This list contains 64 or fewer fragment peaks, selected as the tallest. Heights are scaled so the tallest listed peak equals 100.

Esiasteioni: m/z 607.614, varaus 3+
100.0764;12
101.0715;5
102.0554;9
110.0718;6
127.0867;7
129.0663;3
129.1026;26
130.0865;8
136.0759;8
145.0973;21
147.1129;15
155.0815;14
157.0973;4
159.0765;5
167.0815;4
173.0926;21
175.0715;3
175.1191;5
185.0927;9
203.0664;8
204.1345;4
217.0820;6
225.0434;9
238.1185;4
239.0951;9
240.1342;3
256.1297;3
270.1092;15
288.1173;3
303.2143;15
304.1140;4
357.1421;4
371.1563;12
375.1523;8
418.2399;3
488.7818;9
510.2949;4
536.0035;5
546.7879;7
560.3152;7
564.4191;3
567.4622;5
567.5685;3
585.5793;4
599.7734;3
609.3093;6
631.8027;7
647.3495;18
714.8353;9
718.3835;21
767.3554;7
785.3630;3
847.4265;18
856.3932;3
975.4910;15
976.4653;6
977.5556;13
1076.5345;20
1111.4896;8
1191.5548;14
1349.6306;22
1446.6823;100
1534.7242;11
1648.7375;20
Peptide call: ATDSPSADTGAEASAADRK
Certainty: high, 99%
Theoretical neutral mass: 1819.8184 Da
Cleavages seen: 15 of 18
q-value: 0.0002
Protein: P21-C-terminal region-binding protein (Tb11.01.0790, Q384C3)
Precursor neutral mass: 1819.820 Da
Ion assignments: {"y15": 1446.6823, "y1-H2O": 129.1026, "y14": 1349.6306, "b2": 173.0926, "a2": 145.0973, "y7": 718.3835, "y11": 1076.5345, "y17": 1648.7375, "y6": 647.3495, "y8": 847.4265, "y1": 147.1129, "b3-H2O": 270.1092, "y10": 975.4910, "y2": 303.2143, "b2-H2O": 155.0815, "y12": 1191.5548, "internal PSAD": 371.1563, "imm. E": 102.0554, "internal SP": 185.0927, "y15-H2O²⁺": 714.8353, "y1-NH3": 130.0865, "b4": 375.1523, "internal DS": 203.0664, "y5": 560.3152, "y16²⁺": 767.3554, "y13²⁺": 631.8027, "internal TD": 217.0820, "internal SA": 159.0765, "internal GA-CO": 101.0715, "internal TDS": 304.1140, "b4-H2O": 357.1421, "internal SP-CO": 157.0973, "internal SP-H2O": 167.0815, "internal PSA-H2O": 238.1185, "internal GA": 129.0663, "b3": 288.1173, "y3": 418.2399, "internal PSA": 256.1297, "internal DS-CO": 175.0715}

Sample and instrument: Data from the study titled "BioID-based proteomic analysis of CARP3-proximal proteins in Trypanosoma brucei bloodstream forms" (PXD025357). Sampled organism(s): Trypanosoma brucei. The digestion used trypsin. Spectra from Q Exactive. Fragment m/z values are singly charged equivalents where a charge could be assigned, and as recorded otherwise.